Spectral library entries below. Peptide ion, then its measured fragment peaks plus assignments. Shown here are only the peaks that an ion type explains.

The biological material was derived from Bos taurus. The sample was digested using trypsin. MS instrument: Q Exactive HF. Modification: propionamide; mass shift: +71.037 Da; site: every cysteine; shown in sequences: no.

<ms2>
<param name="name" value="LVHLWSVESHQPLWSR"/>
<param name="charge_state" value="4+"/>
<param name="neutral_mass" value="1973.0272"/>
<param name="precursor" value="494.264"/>
<x>159.091 175.119 185.165 262.152 325.194 336.128 350.218 354.140 384.708 448.232 462.244 463.302 482.198 497.249 505.759 536.294 561.280 570.285 619.814 658.365 658.831 718.405 736.414 769.400 786.428 1010.505</x>
<y>32 26 10 12 8 9 46 8 7 46 10 13 11 7 14 8 12 22 8 100 7 13 23 10 27 8</y>
<ann>"imm W" "y1" "a2" "y2" "b5^2+" "int(ESH-18)" "b3" "int(ESH)" "y6-18^2+" "y3" "y7^2+" "b4" "int(ESHQ)" "y8-17^2+" "y8^2+" "int(VHLW)" "y9-18^2+" "y9^2+" "y10^2+" "y5" "b11^2+" "b6-18" "b6" "y6-17" "y6" "y8"</ann>
</ms2>
Estimated confidence: 99%